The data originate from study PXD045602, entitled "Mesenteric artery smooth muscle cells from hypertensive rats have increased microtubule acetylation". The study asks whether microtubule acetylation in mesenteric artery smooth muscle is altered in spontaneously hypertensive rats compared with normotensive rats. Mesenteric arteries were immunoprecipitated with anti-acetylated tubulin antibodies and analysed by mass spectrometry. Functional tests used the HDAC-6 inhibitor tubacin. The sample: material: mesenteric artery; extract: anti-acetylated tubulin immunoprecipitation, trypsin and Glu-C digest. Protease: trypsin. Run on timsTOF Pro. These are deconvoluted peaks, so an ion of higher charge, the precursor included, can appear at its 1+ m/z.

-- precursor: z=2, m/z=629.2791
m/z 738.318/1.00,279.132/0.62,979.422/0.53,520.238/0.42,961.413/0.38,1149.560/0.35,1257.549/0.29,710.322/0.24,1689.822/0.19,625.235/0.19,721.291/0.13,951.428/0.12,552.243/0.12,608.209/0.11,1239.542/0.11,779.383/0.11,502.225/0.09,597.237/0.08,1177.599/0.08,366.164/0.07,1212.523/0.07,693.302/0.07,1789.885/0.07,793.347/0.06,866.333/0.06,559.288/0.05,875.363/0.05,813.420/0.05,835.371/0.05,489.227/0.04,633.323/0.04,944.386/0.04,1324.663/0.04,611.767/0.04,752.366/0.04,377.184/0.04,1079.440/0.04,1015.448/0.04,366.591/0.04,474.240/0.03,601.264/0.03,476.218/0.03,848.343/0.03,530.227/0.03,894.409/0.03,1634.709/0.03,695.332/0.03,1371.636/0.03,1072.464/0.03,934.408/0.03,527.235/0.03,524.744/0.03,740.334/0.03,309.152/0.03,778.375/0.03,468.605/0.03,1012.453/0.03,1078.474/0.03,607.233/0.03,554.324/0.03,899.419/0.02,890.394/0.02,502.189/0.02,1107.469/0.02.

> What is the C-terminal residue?
Tyrosine (Y).

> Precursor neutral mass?
1256.544 Da, where the mass equals 2 times (m/z − 1.00728).

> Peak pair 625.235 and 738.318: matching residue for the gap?
Here the gap is 113.083, a match for leucine or isoleucine (L/I) with its residue mass of 113.084.

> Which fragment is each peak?
- y2, 279.132
- y3, 366.164
- y5, 520.238
- y6, 633.323
- y8, 899.419
- b5, 625.235
- b6, 738.318
- b7, 835.371
- b9, 979.422
- y5-H2O, 502.225
- y7-H2O, 752.366
- y10-H2O(2+), 527.235
- b9-H2O, 961.413
- a5, 597.237
- a6, 710.322
- a9, 951.428
- precursor, 1257.549

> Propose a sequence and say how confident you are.
WGDEHIPGSPY
Reliability: very strong
Other possibilities: none in contention

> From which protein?
Filamin A (Flna, A0A8I5ZV49), residues 2632 to 2642; it is shared, with other genes numbering 1.